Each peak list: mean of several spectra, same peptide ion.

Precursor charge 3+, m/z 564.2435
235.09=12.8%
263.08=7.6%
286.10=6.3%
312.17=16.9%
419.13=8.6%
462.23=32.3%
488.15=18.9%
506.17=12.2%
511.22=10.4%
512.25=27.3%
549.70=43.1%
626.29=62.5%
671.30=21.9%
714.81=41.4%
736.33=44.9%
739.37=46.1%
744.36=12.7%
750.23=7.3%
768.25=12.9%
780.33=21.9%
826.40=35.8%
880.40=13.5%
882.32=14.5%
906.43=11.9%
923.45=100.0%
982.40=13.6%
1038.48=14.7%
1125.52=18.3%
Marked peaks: 312.17 [y_2]; 512.25 [y_4]; 626.29 [y_5]; 739.37 [y_6]; 826.40 [y_7]; 923.45 [y_8]; 462.23 [y_8 2+]; 1038.48 [y_9]; 1125.52 [y_10]; 671.30 [y_12 2+]; 714.81 [y_13 2+]; 780.33 [y_14 2+]; 263.08 [b_2]; 768.25 [b_7]; 906.43 [y_8-NH3]; 750.23 [b_7-H2O]; 235.09 [a_2]; 419.13 [int. SESD]
Assignment: MMSSESDPSLNAEHR, probability 0.99
Intensity explained: 72%
Order not fixed by the main ion series: S4-E5, A12-E13, H14-R15

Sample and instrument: Sample species: Zea mays. Peptides were fragmented with CID.